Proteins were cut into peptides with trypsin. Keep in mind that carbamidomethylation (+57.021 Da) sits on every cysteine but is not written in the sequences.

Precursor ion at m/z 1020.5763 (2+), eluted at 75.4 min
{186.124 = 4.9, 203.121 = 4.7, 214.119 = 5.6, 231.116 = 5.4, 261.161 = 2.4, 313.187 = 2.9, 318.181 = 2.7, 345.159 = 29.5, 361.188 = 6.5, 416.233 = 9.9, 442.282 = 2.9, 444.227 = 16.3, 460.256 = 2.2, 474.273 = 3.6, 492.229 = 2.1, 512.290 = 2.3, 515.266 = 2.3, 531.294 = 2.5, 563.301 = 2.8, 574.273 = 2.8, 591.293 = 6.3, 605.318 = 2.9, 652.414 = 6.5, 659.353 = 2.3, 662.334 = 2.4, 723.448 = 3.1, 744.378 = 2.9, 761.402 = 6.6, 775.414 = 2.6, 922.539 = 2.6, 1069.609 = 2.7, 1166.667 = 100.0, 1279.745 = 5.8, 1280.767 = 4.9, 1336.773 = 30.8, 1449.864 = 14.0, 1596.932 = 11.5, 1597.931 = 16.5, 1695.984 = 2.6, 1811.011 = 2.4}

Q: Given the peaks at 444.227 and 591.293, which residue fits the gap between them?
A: The gap amounts to 147.066; the matching residue is phenylalanine (F) at residue mass 147.068.

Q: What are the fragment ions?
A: 442.282 (y4) | 652.414 (y6 +PL) | 723.448 (y7 +A) | 922.539 (y9 +AQ) | 1069.609 (y10 +F) | 1166.667 (y11 +P) | 1279.745 (y12 +I) | 1336.773 (y13 +G) | 1449.864 (y14 +L) | 1596.932 (y15 +F) | 1695.984 (y16 +V) | 231.116 (b2 +MV) | 345.159 (b3 +N) | 444.227 (b4 +V) | 591.293 (b5 +F) | 761.402 (b7 +LG) | 574.273 (b5-NH3) | 744.378 (b7-NH3) | 203.121 (a2) | 416.233 (a4) | 563.301 (a5) | 186.124 (int(VN-CO)) | 214.119 (int(VN)) | 261.161 (int(FL)) | 313.187 (int(VNV)) | 318.181 (int(FLG)) | 361.188 (int(NVF)) | 460.256 (int(VNVF)) | 474.273 (int(NVFL)) | 1597.931 (y15 isotope)

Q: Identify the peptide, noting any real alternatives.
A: MVNVFLGIPFAQAPLGPLR
Probability correct: 0.99
Alternative assignments: none

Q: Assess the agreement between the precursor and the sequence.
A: Error in ppm: -0.5 (calculated m/z 1020.5768).

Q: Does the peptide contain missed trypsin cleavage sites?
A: No site was missed.